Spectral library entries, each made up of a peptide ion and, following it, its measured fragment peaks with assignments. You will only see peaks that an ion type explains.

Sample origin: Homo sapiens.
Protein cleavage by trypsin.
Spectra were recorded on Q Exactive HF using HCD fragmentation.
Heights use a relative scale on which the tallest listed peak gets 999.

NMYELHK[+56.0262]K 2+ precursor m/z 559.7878
84.045 52 immonium E-H2O
84.082 532 immonium K-NH3
86.097 334 immonium L/I
87.056 143 a1
102.055 50 immonium E
104.054 465 immonium M
110.072 212 immonium H
129.103 217 y1-H2O
130.087 76 y1-NH3
136.076 452 immonium Y
147.114 138 y1
218.097 778 a2
229.065 93 b2-NH3
246.092 318 b2
293.113 71 int YE
322.190 117 int HK[+56.0262]
331.235 457 y2
380.193 54 int ELH
409.156 149 b3
437.245 177 y6^2+
468.296 377 y3
502.767 154 y7^2+
543.260 132 int YELH
551.277 93 p-NH3^2+
564.320 72 int ELHK[+56.0262]
581.377 298 y4
692.411 147 y5-H2O
710.422 418 y5
855.481 55 y6-H2O
873.485 999 y6
P(correct): 0.90

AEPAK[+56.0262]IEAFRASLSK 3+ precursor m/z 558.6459
120.081 124 immonium F
129.103 255 y1-H2O
130.087 113 y1-NH3
141.102 181 int PA-CO
147.113 155 y1
169.098 138 int PA
173.093 578 a2
201.087 288 b2
215.139 43 int IE-CO
234.145 183 y2
243.135 49 int IE
256.165 116 int AK[+56.0262]
270.219 112 int K[+56.0262]I-CO
298.213 45 int K[+56.0262]I
353.219 481 int PAK[+56.0262]
440.259 52 y8^2+
466.304 104 int PAK[+56.0262]I
491.953 999 y13^3+
504.779 80 y9^2+
561.321 201 y10^2+
653.384 304 y11^2+
661.398 63 y6
688.900 401 y12^2+
728.419 51 y13-H2O^2+
737.426 658 y13^2+
808.472 46 y7
879.511 155 y8
1008.548 379 y9
1121.634 293 y10
1305.755 93 y11
1376.798 51 y12
P(correct): 0.90